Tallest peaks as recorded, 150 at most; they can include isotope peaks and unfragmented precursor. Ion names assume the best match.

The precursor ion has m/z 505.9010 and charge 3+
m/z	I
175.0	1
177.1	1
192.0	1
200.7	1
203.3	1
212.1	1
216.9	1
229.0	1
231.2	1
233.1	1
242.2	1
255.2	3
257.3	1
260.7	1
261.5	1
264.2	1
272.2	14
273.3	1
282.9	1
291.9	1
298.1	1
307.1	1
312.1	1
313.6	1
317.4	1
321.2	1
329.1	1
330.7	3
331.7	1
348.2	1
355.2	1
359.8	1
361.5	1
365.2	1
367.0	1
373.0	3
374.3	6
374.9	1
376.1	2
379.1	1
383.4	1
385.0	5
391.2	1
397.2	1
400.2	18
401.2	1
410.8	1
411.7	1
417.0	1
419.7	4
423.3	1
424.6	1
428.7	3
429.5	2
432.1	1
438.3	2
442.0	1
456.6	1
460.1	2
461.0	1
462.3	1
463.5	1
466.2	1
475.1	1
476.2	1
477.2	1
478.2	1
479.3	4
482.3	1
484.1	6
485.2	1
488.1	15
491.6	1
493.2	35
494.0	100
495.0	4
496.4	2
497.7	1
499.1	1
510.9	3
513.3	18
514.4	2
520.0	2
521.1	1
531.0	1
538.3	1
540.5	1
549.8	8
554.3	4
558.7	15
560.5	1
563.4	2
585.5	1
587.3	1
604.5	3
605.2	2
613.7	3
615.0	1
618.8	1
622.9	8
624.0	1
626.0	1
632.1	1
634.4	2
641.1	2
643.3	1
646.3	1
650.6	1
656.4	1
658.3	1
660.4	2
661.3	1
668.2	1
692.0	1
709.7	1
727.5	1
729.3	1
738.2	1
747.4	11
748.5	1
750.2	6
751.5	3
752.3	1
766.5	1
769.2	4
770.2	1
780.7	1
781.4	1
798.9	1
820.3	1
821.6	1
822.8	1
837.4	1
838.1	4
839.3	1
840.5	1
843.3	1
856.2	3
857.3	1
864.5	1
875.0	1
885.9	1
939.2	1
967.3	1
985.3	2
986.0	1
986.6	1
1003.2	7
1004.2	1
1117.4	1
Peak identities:
255.2	y2-NH3
272.2	y2
330.7	y5^2
373.0	b3-H2O
374.3	y6^2
385.0	b6^2
400.2	y3
401.2	y3 M+1
419.7	b7-H2O^2
428.7	b7^2
460.1	b4-H2O
461.0	b4-H2O M+1
493.2	b8-H2O^2
510.9	y8-H2O^2
513.3	y4
514.4	y4 M+1
549.8	b9-H2O^2
554.3	y9-H2O^2
558.7	b9^2
613.7	b10-H2O^2
622.9	b10^2
660.4	y5
661.3	y5 M+1
747.4	y6
748.5	y6 M+1
769.2	b6
770.2	b6 M+1
856.2	b7
857.3	b7 M+1
1003.2	b8
1004.2	b8 M+1
Top candidate: ETC(cam)SYQSFLQPR - high, 99%
Chemical formula: C65H98N18O22S | Theoretical neutral mass: 1514.6824 Da | Precursor mass error: -0.8 ppm | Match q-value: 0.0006 | Protein match: Testis-expressed protein 101 (Tex101, Q9JMI7) | Taxon: Mus musculus

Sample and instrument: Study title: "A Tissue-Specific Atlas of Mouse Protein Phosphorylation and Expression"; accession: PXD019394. The sample is from Mus musculus. Sample details: run type: fraction series; material: testis; extract: phosphopeptides, SCX-IMAC enrichment; fraction: 7. The protease here was trypsin. Precursors were fragmented using CID; instrument: LTQ Orbitrap. Expect fragment mass errors of up to 0.5 m/z.